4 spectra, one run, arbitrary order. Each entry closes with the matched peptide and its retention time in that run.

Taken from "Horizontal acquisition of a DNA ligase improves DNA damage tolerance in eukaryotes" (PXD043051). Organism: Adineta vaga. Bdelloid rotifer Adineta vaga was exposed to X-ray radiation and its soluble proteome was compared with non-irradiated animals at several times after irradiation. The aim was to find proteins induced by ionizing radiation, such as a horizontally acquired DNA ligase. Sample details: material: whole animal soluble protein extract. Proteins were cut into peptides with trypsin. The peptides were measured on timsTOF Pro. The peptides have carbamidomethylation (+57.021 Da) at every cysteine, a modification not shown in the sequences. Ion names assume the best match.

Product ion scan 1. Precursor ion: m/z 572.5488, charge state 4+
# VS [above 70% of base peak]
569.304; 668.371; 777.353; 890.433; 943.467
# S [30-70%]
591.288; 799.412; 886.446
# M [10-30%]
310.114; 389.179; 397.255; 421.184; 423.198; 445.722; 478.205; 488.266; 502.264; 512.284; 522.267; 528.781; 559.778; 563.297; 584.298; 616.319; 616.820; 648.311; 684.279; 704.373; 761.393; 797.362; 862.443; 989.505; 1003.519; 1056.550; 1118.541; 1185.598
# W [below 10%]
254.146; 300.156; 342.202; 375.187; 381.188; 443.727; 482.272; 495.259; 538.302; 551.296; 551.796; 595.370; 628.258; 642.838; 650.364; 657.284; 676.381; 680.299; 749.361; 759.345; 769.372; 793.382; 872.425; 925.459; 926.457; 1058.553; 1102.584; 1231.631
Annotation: 397.255 y3 +HLK, 512.284 y4 +N[Deamidated], 569.304 y5 +G, 668.371 y6 +V, 799.412 y7 +M, 886.446 y8 +S, 443.727 y8^2+, 943.467 y9 +G, 1056.550 y10 +L, 528.781 y10^2+, 1185.598 y11 +E, 642.838 y12^2+ +V, 591.288 b6, 704.373 b7 +I, 761.393 b8 +G, 890.433 b9 +E, 445.722 b9^2+, 1003.519 b10 +I, 502.264 b10^2+, 1102.584 b11 +V, 551.796 b11^2+, 1231.631 b12 +E, 616.319 b12^2+, 495.259 y4-NH3, 925.459 y9-H2O, 584.298 y11-H2O^2+, 872.425 b9-H2O, 563.297 a6, 676.381 a7, 862.443 a9, 300.156 internal EGI, 310.114 internal GN[Deamidated]H, 342.202 internal EIV, 421.184 internal PGHE, 423.198 internal GN[Deamidated]HL, 478.205 internal PGHEG, 616.820 b12^2+ M+1, 926.457 y9-H2O M+1
Possible identities:
* IPGHEGIGEIVELGSMVGN[Deamidated]HLK - 0.98
RT (min): 77.1

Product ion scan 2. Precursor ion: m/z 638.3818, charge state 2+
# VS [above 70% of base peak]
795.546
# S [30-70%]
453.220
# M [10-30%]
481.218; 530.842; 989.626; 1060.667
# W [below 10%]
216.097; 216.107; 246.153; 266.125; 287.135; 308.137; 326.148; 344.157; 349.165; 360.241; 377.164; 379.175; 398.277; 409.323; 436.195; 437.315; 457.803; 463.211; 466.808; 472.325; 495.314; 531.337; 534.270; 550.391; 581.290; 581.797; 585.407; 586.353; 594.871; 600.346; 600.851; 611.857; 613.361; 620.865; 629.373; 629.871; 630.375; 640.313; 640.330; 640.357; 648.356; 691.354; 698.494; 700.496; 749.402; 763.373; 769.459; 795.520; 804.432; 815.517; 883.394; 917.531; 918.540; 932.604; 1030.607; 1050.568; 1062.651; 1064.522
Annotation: 246.153 y2 +AR, 472.325 y4 +LI, 585.407 y5 +L, 698.494 y6 +L, 795.546 y7 +P, 398.277 y7^2+, 932.604 y8 +H, 466.808 y8^2+, 989.626 y9 +G, 495.314 y9^2+, 1060.667 y10 +A, 530.842 y10^2+, 594.871 y11^2+ +Q, 216.097 b2 +SQ, 287.135 b3 +A, 344.157 b4 +G, 481.218 b5 +H, 691.354 b7 +PL, 804.432 b8 +L, 917.531 b9 +L, 1030.607 b10 +I, 586.353 y11-NH3^2+, 326.148 b4-H2O, 463.211 b5-H2O, 453.220 a5, 629.373 precursor-H2O^2+, 629.871 precursor-NH3^2+, 266.125 internal AGH, 437.315 internal PLLL, 630.375 precursor-NH3^2+ M+1
Possible identities:
* SQAGHPLLLIAR - 0.85
* SQAGHPLLLLAR - 0.15
The sequence fits with Ile and with Leu.
RT (min): 49.9

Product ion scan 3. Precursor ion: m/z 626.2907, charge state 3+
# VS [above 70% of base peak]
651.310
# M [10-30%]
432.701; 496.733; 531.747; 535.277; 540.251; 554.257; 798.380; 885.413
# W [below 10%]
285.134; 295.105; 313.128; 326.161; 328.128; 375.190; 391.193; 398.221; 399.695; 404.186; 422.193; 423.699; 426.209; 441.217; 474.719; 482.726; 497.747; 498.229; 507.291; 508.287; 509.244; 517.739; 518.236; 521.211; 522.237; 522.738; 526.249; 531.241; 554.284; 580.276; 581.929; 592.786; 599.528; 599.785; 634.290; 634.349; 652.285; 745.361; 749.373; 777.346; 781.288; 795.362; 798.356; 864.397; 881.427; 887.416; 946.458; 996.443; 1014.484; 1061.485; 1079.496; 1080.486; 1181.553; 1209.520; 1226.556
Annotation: 391.193 y3 +ESR, 554.257 y4 +Y, 651.310 y5 +P, 326.161 y5^2+, 798.380 y6 +F, 399.695 y6^2+, 885.413 y7 +S, 285.134 b2 +HF, 422.193 b3 +H, 535.277 b4 +I, 634.349 b5 +V, 749.373 b6 +D, 375.190 b6^2+, 864.397 b7 +D, 432.701 b7^2+, 496.733 b8^2+ +Q, 1079.496 b9 +S, 540.251 b9^2+, 1226.556 b10 +F, 634.290 y5-NH3, 996.443 y8-NH3, 498.229 y8-H2O^2+, 404.186 b3-H2O, 423.699 b7-H2O^2+, 1061.485 b9-H2O, 531.241 b9-H2O^2+, 1209.520 b10-NH3, 398.221 internal FHI
Possible identities:
* HFHIVDDQSFPYESR - 0.99
RT (min): 45.9

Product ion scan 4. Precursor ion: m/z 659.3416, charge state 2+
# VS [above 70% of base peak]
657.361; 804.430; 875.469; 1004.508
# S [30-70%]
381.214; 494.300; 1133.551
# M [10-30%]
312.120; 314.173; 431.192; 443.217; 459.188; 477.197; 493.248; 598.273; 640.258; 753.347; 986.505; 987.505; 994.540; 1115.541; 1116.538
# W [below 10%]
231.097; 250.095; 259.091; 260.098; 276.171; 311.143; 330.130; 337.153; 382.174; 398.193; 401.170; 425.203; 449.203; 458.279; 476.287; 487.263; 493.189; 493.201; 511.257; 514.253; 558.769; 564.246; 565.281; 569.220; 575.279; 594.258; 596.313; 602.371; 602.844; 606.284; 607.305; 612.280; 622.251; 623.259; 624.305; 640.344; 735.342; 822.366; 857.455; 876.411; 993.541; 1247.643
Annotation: 381.214 y3 +SFK, 494.300 y4 +L, 657.361 y5 +Y, 804.430 y6 +F, 875.469 y7 +A, 1004.508 y8 +E, 1133.551 y9 +E, 314.173 b3 +ALE, 443.217 b4 +E, 514.253 b5 +A, 276.171 y2-H2O, 476.287 y4-H2O, 640.344 y5-NH3, 857.455 y7-H2O, 986.505 y8-H2O, 1115.541 y9-H2O, 1116.538 y9-NH3, 558.769 y9-NH3^2+, 425.203 b4-H2O, 231.097 internal EE-CO, 259.091 internal EE, 312.120 internal EEA-H2O, 330.130 internal EEA, 382.174 internal AFY, 477.197 internal EEAF, 511.257 internal FYLS, 987.505 y8-H2O M+1
Possible identities:
* ALEEAFYLSFK - 0.99
RT (min): 74.0